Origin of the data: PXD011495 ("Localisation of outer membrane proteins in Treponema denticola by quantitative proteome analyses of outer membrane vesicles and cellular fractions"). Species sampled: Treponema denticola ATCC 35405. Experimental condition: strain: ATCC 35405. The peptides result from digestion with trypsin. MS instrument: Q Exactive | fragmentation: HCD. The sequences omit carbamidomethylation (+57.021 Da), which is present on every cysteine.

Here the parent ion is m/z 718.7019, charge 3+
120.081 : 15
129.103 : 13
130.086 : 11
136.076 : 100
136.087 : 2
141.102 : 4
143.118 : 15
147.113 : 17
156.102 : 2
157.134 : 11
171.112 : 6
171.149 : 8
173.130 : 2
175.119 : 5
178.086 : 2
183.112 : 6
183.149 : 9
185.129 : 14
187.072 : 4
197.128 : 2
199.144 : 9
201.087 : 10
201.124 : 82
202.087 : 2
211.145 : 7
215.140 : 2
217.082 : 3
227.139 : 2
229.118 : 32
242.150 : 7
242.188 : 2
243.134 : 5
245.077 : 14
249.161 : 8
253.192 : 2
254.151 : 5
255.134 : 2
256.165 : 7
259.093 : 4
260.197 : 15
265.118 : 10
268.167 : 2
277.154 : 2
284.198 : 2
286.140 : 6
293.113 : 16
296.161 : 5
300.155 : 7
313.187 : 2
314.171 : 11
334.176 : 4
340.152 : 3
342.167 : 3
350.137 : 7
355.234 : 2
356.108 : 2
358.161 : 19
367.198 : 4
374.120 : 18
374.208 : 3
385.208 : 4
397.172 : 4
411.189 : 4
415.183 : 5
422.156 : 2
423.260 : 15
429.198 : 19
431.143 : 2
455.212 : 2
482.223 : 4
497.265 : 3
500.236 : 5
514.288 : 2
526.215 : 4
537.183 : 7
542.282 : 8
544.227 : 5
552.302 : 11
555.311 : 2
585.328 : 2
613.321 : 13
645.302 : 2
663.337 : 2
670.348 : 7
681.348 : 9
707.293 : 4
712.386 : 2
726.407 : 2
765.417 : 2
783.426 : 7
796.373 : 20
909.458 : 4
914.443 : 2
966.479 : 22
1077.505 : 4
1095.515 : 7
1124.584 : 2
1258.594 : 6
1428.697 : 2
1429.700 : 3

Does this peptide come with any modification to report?
Negative.

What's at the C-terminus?
Lysine, symbol K.

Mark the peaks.
y1-H2O	129.10
y1-NH3	130.09
imm Y	136.08
int. IG-CO	143.12
y1	147.11
int. AL-CO	157.13
int. IG	171.11
int. AL	185.13
int. EG	187.07
int. EA	201.09
a2	201.12
int. LE-CO	215.14
int. DE-CO	217.08
b2	229.12
int. AIG	242.15
y2-H2O	242.19
int. LE	243.13
int. DE	245.08
int. LY-CO	249.16
int. ALA	256.17
int. EE	259.09
y2	260.20
int. YE-CO	265.12
int. LY	277.15
int. IGL	284.20
int. GID	286.14
int. YE	293.11
int. LEA-H2O	296.16
int. EGI	300.16
int. LEA	314.17
int. GLY	334.18
b3-H2O	340.15
int. YEG	350.14
int. LAIG	355.23
int. DEE-H2O	356.11
b3	358.16
int. DEE	374.12
int. EALA	385.21
b4-H2O	411.19
int. EGID	415.18
int. EEY	422.16
y3	423.26
b4	429.20
a5	514.29
int. DEEY	537.18
b5	542.28
y4	552.30
a6	585.33
b6	613.32
y5-H2O	663.34
y5	681.35
b7	726.41
b8-H2O	765.42
b8	783.43
y6	796.37
y7	909.46
y8	966.48
y9-H2O	1077.51
y9	1095.52
y10	1258.59
y12	1428.70
y12 M+1	1429.70

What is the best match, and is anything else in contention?
DLEALAIGLYEGIDEEYLK
Confidence: 99%

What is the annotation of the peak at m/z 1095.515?
The ion y9 gives the peak at m/z 1095.515; it corresponds to the last 9 residues (EGIDEEYLK), charge 1+.

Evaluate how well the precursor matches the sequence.
A theoretical m/z of 718.6999 puts the error at +2.7 ppm.